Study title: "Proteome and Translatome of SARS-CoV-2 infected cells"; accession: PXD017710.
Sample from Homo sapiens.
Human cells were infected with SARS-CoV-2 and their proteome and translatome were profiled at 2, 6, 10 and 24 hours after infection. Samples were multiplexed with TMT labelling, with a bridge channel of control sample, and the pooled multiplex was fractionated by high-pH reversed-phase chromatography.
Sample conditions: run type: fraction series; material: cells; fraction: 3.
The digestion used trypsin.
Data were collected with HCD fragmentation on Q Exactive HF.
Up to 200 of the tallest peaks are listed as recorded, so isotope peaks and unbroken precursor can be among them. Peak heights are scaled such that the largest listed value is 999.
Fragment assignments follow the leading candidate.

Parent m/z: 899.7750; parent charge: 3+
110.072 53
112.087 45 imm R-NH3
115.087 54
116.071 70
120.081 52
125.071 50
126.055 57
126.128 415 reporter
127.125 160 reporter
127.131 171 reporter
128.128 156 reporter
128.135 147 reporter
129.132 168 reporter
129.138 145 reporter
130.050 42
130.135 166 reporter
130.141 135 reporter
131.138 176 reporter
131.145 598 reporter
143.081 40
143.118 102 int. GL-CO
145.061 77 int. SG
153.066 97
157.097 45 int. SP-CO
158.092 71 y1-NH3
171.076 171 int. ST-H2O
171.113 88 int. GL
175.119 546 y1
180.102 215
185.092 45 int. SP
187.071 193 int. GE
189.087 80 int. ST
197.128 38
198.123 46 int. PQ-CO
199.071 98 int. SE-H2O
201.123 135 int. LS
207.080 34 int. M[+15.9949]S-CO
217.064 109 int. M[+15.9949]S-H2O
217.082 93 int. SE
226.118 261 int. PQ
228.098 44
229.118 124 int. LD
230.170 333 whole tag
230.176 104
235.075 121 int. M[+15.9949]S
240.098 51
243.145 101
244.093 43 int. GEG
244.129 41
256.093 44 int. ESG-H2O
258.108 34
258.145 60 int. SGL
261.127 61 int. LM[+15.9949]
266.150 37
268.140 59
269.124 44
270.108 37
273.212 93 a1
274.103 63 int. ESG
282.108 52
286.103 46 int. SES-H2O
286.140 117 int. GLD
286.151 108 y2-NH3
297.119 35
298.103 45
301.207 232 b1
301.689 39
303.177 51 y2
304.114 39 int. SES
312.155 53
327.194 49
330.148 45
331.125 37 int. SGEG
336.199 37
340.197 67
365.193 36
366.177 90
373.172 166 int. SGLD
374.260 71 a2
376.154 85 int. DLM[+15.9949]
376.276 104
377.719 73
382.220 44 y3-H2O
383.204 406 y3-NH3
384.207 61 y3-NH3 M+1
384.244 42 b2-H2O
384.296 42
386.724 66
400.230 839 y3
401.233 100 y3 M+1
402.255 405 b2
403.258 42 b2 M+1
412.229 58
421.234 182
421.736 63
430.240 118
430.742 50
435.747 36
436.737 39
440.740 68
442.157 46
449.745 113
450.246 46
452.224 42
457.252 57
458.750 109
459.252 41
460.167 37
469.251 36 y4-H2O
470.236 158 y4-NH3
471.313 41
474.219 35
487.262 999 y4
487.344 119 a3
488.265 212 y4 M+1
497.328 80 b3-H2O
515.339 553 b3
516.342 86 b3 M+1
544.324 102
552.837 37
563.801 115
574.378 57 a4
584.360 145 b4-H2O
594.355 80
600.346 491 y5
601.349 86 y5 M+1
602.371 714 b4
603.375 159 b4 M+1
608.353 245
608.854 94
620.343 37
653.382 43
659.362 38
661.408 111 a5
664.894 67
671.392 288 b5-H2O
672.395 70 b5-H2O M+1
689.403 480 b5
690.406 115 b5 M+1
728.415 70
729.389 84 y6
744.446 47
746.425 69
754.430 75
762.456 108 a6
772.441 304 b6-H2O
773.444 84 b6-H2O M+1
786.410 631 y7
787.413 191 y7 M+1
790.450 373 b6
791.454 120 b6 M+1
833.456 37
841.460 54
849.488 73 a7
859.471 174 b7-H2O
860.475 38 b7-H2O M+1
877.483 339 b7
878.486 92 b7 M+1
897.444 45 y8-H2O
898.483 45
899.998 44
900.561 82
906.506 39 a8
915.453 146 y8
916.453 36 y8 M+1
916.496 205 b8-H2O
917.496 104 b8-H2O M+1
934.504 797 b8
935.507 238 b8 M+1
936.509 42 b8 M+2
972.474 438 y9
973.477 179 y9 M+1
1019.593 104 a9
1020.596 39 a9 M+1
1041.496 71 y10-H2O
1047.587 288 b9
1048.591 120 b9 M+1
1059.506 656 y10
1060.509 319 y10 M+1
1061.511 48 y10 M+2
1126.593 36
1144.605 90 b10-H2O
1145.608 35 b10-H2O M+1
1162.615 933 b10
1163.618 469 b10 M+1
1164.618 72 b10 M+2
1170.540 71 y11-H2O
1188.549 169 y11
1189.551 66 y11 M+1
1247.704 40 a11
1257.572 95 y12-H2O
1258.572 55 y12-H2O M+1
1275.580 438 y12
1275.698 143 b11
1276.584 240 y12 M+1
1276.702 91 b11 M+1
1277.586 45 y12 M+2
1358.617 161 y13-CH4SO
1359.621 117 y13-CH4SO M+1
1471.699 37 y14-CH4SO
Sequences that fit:
#1 [+229.1629]-ATLSSTSGLDLM[+15.9949]SESGEGEISPQR, firm
Mass error: +0.7 ppm
Share of listed intensity explained: 83%
Backbone bonds with an ion: 23 of 23
Taxon: Homo sapiens
Observed mass: 2696.303 Da
Order not fixed by the main ion series: none